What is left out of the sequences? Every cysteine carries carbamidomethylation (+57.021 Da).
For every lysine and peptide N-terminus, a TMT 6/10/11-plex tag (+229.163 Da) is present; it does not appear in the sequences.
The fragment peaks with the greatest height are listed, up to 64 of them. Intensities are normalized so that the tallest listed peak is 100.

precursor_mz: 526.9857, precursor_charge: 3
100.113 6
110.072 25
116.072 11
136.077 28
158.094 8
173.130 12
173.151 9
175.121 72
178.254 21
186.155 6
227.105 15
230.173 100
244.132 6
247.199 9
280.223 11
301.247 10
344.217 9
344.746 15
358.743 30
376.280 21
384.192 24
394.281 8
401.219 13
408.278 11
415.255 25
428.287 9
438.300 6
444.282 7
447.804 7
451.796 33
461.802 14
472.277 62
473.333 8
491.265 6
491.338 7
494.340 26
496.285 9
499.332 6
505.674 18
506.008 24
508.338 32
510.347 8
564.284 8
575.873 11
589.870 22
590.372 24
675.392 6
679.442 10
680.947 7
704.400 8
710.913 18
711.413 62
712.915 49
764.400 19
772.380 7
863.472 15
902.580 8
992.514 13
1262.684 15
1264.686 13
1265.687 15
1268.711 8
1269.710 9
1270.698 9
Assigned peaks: 175.121 -> y1 +R | 401.219 -> y3 +PE | 564.284 -> y4 +Y | 764.400 -> y6 +SI | 863.472 -> y7 +V | 992.514 -> y8 +Q[+0.9840] | 358.743 -> b2 2+ +KQ[+0.9840] | 408.278 -> b3 2+ +V | 902.580 -> b4 +S | 451.796 -> b4 2+ | 508.338 -> b5 2+ +I | 589.870 -> b6 2+ +Y | 158.094 -> y1-NH3 | 384.192 -> y3-NH3 | 499.332 -> b5-H2O 2+ | 136.077 -> immonium Y | 230.173 -> whole tag | 590.372 -> b6 2+ isotope
Best match: KQ[+0.9840]VSIYPER - 99%
Modifications: deamidation on Q2; Error: +10.7 ppm; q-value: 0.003; Order not fixed by the main ion series: P7-E8

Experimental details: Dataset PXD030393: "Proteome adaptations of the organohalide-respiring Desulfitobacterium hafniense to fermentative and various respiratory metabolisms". The material is from Desulfitobacterium hafniense DCB-2. Sample conditions: strain: DCB-2; material: cells; extract: OFF-Gel peptide fraction; fraction: 11. Cleaved with trypsin. Instrument: Orbitrap Fusion Lumos (fragmentation by HCD).